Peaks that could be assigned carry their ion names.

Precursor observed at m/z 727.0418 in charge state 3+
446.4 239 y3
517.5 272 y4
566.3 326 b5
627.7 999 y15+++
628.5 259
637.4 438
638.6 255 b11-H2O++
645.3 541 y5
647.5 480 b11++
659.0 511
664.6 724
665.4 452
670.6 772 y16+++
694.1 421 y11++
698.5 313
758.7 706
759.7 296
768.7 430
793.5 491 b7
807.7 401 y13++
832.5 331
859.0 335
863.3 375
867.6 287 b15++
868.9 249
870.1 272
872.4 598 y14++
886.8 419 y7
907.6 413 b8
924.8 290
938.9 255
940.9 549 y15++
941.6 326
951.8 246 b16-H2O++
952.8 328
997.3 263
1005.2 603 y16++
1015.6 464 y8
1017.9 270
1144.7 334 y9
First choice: AVEHEVQNKEEQIQAWLK
Confidence in the match: 99%
Modified residues: none | Formula: C96H151N27O31 | Precursor error: -1.5 ppm | Protein: Uncharacterized protein, isoform C (Dmel\CG4297, Q9VPQ4) | Location: 1097-1114 | Species: Drosophila melanogaster | Neutral mass: 2178.104 Da

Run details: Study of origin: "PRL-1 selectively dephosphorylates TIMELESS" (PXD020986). Species of origin: Drosophila melanogaster. Recorded for this sample: strain: S2; material: cells, immunoprecipitated gel band. The sample was digested using trypsin. Precursors were fragmented using CID; instrument: LTQ Orbitrap Elite. Low-resolution MS/MS; allow 0.5 m/z on fragment masses.